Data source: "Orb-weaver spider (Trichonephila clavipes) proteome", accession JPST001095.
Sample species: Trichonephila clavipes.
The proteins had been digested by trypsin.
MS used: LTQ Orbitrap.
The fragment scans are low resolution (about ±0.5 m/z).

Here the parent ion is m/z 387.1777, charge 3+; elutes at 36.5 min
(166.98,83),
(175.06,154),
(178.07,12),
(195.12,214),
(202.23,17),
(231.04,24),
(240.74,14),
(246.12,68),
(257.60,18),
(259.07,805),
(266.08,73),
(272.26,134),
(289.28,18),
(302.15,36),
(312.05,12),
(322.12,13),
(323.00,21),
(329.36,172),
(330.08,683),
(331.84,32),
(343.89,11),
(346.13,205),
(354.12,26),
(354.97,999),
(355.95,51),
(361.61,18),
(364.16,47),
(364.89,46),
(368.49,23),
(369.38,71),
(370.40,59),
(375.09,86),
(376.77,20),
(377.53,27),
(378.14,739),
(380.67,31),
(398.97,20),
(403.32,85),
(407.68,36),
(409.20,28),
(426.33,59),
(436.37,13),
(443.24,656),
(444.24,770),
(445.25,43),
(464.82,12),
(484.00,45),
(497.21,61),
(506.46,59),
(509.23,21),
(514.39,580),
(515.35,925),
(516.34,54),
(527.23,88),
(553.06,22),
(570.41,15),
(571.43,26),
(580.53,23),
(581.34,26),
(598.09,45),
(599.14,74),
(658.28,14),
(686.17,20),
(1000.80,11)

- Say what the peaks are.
  y1 +R 175.06, y4 +GGG 346.13, y5 +G 403.32, y7²⁺ +GA 266.08, b7 444.24, b10 +GQG 686.17, a5 302.15, b5 or y8²⁺ 330.08, b7 M+1 445.25

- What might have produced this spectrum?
  GAGGSGGGQGAGGGGR
ID confidence: 0.99
Also possible: n/a

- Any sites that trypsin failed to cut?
  Missed sites: 0.